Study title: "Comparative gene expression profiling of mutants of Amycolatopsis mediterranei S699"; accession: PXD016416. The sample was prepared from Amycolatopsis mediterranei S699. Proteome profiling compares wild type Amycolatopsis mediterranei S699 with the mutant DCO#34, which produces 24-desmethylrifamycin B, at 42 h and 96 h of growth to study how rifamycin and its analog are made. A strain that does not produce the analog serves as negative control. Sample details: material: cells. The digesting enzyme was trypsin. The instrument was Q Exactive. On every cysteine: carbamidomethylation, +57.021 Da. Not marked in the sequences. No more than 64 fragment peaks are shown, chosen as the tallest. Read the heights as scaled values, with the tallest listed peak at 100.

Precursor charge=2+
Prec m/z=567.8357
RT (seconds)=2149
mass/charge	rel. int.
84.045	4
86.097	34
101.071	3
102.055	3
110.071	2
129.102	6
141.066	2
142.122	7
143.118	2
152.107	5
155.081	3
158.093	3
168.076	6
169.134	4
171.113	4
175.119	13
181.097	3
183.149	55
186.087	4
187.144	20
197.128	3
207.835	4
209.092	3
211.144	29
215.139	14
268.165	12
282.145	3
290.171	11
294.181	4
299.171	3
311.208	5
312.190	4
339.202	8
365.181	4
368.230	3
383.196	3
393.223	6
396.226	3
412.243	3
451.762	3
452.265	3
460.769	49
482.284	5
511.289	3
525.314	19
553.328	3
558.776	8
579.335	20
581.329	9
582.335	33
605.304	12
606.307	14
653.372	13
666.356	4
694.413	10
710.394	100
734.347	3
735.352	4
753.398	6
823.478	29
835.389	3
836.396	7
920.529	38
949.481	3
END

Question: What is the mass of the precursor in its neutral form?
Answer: Using (m/z − 1.00728) × 2, the mass is 1133.657 Da.

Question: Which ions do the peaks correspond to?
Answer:
175.12,y1 +R
525.31,y5
582.34,y6 +G
653.37,y7 +A
710.39,y8 +G
823.48,y9 +L
412.24,y9++
920.53,y10 +P
460.77,y10++
511.29,y11++ +T
215.14,b2 +LT
312.19,b3 +P
158.09,y1-NH3
197.13,b2-H2O
294.18,b3-H2O
187.14,a2
143.12,int LG-CO
155.08,int GP
171.11,int LG
183.15,int PL-CO
211.14,int PL
268.17,int PLG
339.20,int PLGA
396.23,int PLGAG
86.10,L/I immonium

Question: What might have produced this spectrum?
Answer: LTPLGAGPGPVR (confidence 99%)
Likely interfering peptide: QGLTEPDAFR [z=2] - b2 186.09, b3 299.17, y3 393.22, y5 605.30, y6 734.35, y7 835.39